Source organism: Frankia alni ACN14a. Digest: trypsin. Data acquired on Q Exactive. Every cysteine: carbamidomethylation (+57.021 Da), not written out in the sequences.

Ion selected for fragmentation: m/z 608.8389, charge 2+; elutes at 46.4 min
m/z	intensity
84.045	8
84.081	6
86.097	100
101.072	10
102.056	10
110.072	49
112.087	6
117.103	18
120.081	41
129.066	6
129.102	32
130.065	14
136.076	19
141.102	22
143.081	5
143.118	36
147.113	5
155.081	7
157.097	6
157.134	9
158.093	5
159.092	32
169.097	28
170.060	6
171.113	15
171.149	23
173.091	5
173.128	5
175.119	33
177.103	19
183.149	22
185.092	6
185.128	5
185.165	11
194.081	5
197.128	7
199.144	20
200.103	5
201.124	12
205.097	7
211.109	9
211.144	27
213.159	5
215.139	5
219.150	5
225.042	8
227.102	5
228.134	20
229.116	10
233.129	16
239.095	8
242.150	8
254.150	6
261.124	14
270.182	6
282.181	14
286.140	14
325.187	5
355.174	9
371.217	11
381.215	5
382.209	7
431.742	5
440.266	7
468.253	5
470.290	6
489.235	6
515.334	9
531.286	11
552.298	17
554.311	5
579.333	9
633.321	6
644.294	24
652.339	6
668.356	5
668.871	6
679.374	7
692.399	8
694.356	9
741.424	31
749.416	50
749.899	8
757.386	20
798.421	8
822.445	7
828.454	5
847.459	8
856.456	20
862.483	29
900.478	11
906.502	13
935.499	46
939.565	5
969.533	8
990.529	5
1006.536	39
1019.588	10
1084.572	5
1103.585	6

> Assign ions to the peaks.
175.119 = y1+; 692.399 = y6+; 749.416 = y7+; 935.499 = y8+; 1006.536 = y9+; 1103.585 = y10+; 552.298 = y10++; 211.144 = b2+; 282.181 = b3+; 158.093 = y1-NH3+; 822.445 = b8-H2O+; 183.149 = a2+; 86.097 = imm(L/I); 112.087 = imm(R-NH3); 159.092 = imm(W)

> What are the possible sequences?
LPAWGTTLTTR - 0.99

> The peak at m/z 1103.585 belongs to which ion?
The peak at m/z 1103.585 is assigned to y10+, which represents the last 10 residues (PAWGTTLTTR), charge 1+.

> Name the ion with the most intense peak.
m/z 86.097 is due to imm(L/I), that is, the immonium ion of leucine or isoleucine.

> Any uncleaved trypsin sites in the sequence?
No missed sites.